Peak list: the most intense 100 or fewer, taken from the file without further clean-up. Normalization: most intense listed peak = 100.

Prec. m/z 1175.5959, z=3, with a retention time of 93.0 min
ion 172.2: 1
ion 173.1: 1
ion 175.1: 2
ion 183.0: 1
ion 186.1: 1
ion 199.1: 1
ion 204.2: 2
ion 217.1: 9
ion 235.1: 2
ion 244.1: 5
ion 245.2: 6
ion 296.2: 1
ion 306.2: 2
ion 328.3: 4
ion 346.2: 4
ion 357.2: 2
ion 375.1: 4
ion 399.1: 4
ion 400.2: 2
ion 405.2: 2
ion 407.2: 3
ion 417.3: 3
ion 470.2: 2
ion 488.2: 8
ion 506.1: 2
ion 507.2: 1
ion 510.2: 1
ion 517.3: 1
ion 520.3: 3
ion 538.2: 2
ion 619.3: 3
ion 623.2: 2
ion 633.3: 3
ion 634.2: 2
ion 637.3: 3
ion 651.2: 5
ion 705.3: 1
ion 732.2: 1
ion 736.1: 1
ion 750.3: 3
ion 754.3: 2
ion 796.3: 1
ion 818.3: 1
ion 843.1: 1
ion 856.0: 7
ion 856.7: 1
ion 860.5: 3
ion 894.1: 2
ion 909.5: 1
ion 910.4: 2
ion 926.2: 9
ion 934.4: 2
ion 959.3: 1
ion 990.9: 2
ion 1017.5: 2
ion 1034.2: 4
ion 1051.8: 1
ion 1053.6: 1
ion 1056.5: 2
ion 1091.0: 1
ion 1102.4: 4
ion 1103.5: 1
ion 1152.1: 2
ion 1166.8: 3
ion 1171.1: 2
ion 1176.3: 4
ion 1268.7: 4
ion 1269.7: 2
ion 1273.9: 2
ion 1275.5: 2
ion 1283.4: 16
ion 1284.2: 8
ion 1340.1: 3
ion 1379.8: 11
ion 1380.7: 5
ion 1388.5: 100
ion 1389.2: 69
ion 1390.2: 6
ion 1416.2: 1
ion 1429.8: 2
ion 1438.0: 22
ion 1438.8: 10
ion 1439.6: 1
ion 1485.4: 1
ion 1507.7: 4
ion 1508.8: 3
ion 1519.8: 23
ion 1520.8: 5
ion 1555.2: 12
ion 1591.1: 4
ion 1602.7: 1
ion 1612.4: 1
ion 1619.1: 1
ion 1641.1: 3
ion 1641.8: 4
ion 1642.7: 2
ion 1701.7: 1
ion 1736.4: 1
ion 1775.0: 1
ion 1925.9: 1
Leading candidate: MITAAYVPLPTYHSLFPDSMTSTQPLFPSRR
Certainty: high, 99%
Mass error: +0.8 ppm | Matched intensity: 54% | Order not shown by the fragments: M1-I2, P10-Y12, S14-F16, P17-D18, S19-R30
Peaks accounted for: 175.1 is y1+; 1507.7 is y13+; 754.3 is y13++; 860.5 is y15++; 1034.2 is y18++; 1102.4 is y19++; 1283.4 is y22++; 856.0 is y22+++; 1340.1 is y23++; 1388.5 is y24++; 926.2 is y24+++; 1438.0 is y25++; 1519.8 is y26++; 1555.2 is y27++; 1641.1 is y29++; 245.2 is b2+; 346.2 is b3+; 417.3 is b4+; 488.2 is b5+; 651.2 is b6+; 750.3 is b7+; 328.3 is b3-H2O+; 399.1 is b4-H2O+; 470.2 is b5-H2O+; 633.3 is b6-H2O+; 217.1 is a2+; 1508.8 is y13+ isotope

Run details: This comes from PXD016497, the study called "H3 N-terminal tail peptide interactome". The sample is from Xenopus laevis. The sample: material: egg extract; extract: biotinylated H3.3 N-terminal tail peptide pull-down, streptavidin beads. The sample was digested using trypsin. Precursors were fragmented using HCD; instrument: Orbitrap Fusion. Low-resolution MS/MS; allow 0.5 m/z on fragment masses.